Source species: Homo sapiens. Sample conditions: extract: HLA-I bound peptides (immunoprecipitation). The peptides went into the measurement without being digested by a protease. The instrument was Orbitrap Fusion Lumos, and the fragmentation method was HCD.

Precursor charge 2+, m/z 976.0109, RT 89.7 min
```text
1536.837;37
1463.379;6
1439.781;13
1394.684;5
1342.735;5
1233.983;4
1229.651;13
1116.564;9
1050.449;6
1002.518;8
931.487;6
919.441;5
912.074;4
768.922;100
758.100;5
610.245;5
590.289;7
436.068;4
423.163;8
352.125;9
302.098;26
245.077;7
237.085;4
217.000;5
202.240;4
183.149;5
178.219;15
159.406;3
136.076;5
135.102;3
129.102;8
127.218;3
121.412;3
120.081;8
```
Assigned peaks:
590.289 → y5+
931.487 → y8+ +LEV
1002.518 → y9+ +A
1116.564 → y10+ +N
1229.651 → y11+ +L
1342.735 → y12+ +I
1439.781 → y13+ +P
1536.837 → y14+ +P
768.922 → y14++
245.077 → b2+ +DE
302.098 → b3+ +G
Putative IDs:
- DEGLPPILNALEVQGRET [0.99]
Elemental formula: C84H139N23O30
Error: +0.7 ppm
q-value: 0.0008
Protein: ATP synthase F(1) complex subunit beta, mitochondrial (ATP5F1B, P06576)
Position in protein: 76-93
Protein's organism: Homo sapiens
Order taken from the database: D1-E2, L11-V13, Q14-T18